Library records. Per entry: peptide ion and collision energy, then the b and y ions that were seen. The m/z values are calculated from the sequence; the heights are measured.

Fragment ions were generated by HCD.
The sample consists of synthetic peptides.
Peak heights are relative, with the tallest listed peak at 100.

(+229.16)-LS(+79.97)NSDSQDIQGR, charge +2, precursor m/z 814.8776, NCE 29
{175.119, 16} <y1>
{232.140, 13} <y2>
{343.254, 35} <b1>
{360.199, 13} <y3>
{473.283, 100} <y4>
{510.253, 8} <b2>
{588.310, 8} <y5>
{624.296, 4} <b3>
{711.328, 3} <b4>
{716.369, 5} <y6>
{803.401, 81} <y7>
{826.355, 22} <b5>
{913.387, 1} <b6>
{918.428, 6} <y8>
{1005.460, 10} <y9>
{1041.445, 5} <b7>
{1119.503, 23} <y10>
{1156.472, 16} <b8>
{1269.556, 4} <b9>
{1286.501, 3} <y11>

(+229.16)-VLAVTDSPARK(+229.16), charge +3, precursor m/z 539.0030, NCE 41
{266.692, 1} <y2++>
{329.239, 36} <b1>
{350.737, 6} <y4++>
{376.276, 33} <y1>
{394.253, 100} <y5++>
{442.323, 31} <b2>
{451.766, 1} <y6++>
{502.290, 1} <y7++>
{513.360, 51} <b3>
{551.825, 3} <y8++>
{587.343, 5} <y9++>
{612.428, 21} <b4>
{620.367, 2} <b10++>
{643.885, 17} <y10++>
{700.467, 3} <y4>
{713.476, 6} <b5>
{787.499, 12} <y5>
{828.503, 31} <b6>
{902.526, 4} <y6>
{915.535, 5} <b7>
{1003.573, 7} <y7>
{1083.625, 2} <b9>
{1102.642, 6} <y8>
{1173.679, 5} <y9>
{1286.763, 4} <y10>

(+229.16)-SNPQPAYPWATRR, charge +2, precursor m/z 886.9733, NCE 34
{175.119, 100} <y1>
{317.202, 28} <b1>
{331.220, 3} <y2>
{431.245, 63} <b2>
{528.298, 8} <b3>
{656.357, 44} <b4>
{671.854, 18} <y11++>
{728.876, 6} <y12++>
{753.409, 2} <b5>
{786.437, 9} <y6>
{799.917, 22} <b12++>
{824.446, 14} <b6>
{987.510, 21} <b7>
{1117.590, 9} <y9>
{1342.702, 6} <y11>
{1442.727, 2} <b11>
{1598.828, 8} <b12>

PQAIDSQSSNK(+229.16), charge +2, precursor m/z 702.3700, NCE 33
{226.119, 90} <b2>
{297.156, 100} <b3>
{376.276, 18} <y1>
{410.240, 38} <b4>
{490.319, 15} <y2>
{525.267, 37} <b5>
{577.351, 37} <y3>
{664.383, 73} <y4>
{740.357, 11} <b7>
{792.441, 21} <y5>
{879.473, 69} <y6>
{994.500, 87} <y7>
{1107.584, 30} <y8>
{1178.621, 59} <y9>

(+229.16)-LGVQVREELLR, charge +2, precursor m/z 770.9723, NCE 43
{175.119, 100} <y1>
{288.203, 8} <y2>
{343.254, 35} <b1>
{400.276, 62} <b2>
{401.287, 24} <y3>
{441.790, 3} <b6++>
{499.344, 61} <b3>
{530.330, 16} <y4>
{570.832, 4} <b8++>
{571.338, 3} <y9++>
{627.403, 67} <b4>
{659.372, 8} <y5>
{726.471, 19} <b5>
{882.572, 2} <b6>
{1011.615, 2} <b7>
{1042.600, 5} <y8>
{1140.657, 6} <b8>
{1141.669, 2} <y9>
{1253.741, 2} <b9>

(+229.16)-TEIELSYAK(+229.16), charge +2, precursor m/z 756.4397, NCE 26
{331.218, 38} <b1>
{376.276, 50} <y1>
{447.313, 54} <y2>
{460.260, 88} <b2>
{573.345, 55} <b3>
{610.376, 52} <y3>
{697.408, 90} <y4>
{702.387, 100} <b4>
{810.492, 66} <y5>
{815.471, 68} <b5>
{902.503, 48} <b6>
{939.535, 66} <y6>
{1052.619, 50} <y7>
{1065.567, 23} <b7>
{1136.604, 34} <b8>
{1181.661, 40} <y8>

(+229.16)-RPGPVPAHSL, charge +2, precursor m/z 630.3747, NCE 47
{110.071, 100} <immonium H>
{132.102, 2} <y1>
{219.134, 2} <y2>
{356.193, 7} <y3>
{368.737, 6} <b5++>
{386.271, 17} <b1>
{417.263, 13} <b6++>
{452.782, 7} <b7++>
{521.311, 2} <b8++>
{524.283, 3} <y5>
{540.346, 2} <b3>
{637.398, 4} <b4>
{736.467, 7} <b5>
{833.519, 4} <b6>
{904.557, 10} <b7>

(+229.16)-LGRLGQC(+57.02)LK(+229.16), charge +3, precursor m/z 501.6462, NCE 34
{245.184, 4} <y2++>
{278.692, 17} <b3++>
{325.199, 8} <y3++>
{343.254, 15} <b1>
{363.745, 12} <b5++>
{376.276, 100} <y1>
{400.276, 4} <b2>
{427.774, 8} <b6++>
{489.360, 68} <y2>
{507.789, 9} <b7++>
{564.331, 5} <b8++>
{580.842, 17} <y8++>
{649.390, 43} <y3>
{726.482, 6} <b5>
{777.449, 3} <y4>
{834.471, 6} <y5>

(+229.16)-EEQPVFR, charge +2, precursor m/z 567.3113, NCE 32
{175.119, 79} <y1>
{322.187, 8} <y2>
{359.213, 24} <b1>
{488.255, 36} <b2>
{518.309, 23} <y4>
{616.314, 100} <b3>
{646.367, 34} <y5>
{713.367, 15} <b4>
{775.410, 27} <y6>
{812.435, 64} <b5>
{959.504, 32} <b6>

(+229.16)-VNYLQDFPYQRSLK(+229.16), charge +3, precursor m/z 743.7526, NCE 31
{329.239, 7} <b1>
{376.276, 5} <y1>
{443.282, 3} <b2>
{489.360, 2} <y2>
{560.837, 4} <y7++>
{576.392, 4} <y3>
{606.345, 4} <b3>
{634.372, 100} <y8++>
{691.885, 2} <y9++>
{719.429, 5} <b4>
{755.914, 2} <y10++>
{812.456, 3} <y11++>
{827.433, 1} <b11++>
{847.488, 2} <b5>
{893.988, 2} <y12++>
{927.491, 2} <b13++>
{951.010, 9} <y13++>
{962.514, 46} <b6>
{1109.583, 5} <b7>
{1120.668, 2} <y7>

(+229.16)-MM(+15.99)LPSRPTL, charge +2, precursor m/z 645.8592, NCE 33
{132.102, 4} <y1>
{233.150, 12} <y2>
{330.202, 73} <y3>
{361.211, 56} <b1>
{481.262, 100} <b6++>
{486.303, 8} <y4>
{508.246, 31} <b2>
{580.312, 24} <b8++>
{621.330, 58} <b3>
{670.388, 64} <y6>
{783.472, 21} <y7>
{805.415, 6} <b5>
{930.508, 12} <y8>
{961.516, 7} <b6>

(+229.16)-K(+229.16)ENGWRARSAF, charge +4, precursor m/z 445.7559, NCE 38
{166.086, 100} <y1>
{237.123, 9} <y2>
{294.218, 17} <b1++>
{358.739, 52} <b2++>
{410.577, 23} <b6+++>
{415.760, 60} <b3++>
{434.256, 12} <b7+++>
{444.271, 87} <b4++>
{447.241, 5} <y7++>
{475.751, 23} <y8++>
{480.257, 12} <y4>
{532.773, 32} <y9++>
{537.311, 26} <b5++>
{538.979, 6} <b10+++>
{551.294, 53} <y5>
{597.294, 13} <y10++>
{707.395, 9} <y6>

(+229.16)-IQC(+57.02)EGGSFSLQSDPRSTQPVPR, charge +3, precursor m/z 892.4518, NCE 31
{175.119, 2} <y1>
{272.172, 1} <y2>
{343.254, 3} <b1>
{468.293, 1} <y4>
{471.313, 1} <b2>
{519.296, 100} <y9++>
{760.386, 2} <b4>
{784.431, 2} <y7>
{817.408, 1} <b5>
{874.429, 1} <b6>
{958.485, 2} <y18++>
{961.461, 2} <b7>
{1023.006, 1} <y19++>
{1037.585, 4} <y9>
{1103.021, 2} <y20++>
{1104.531, 3} <b18++>
{1108.529, 2} <b8>
{1167.051, 3} <y21++>
{1195.562, 2} <b9>
{1202.592, 3} <b20++>
{1251.118, 1} <b21++>
{1308.646, 1} <b10>
{1638.763, 19} <b13>

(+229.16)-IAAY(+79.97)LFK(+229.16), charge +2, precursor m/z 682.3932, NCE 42
{343.254, 100} <b1>
{376.276, 80} <y1>
{414.291, 70} <b2>
{485.328, 56} <b3>
{523.344, 48} <y2>
{636.428, 28} <y3>
{728.358, 37} <b4>
{841.442, 17} <b5>
{879.458, 8} <y4>
{950.495, 11} <y5>
{988.511, 9} <b6>
{1021.532, 20} <y6>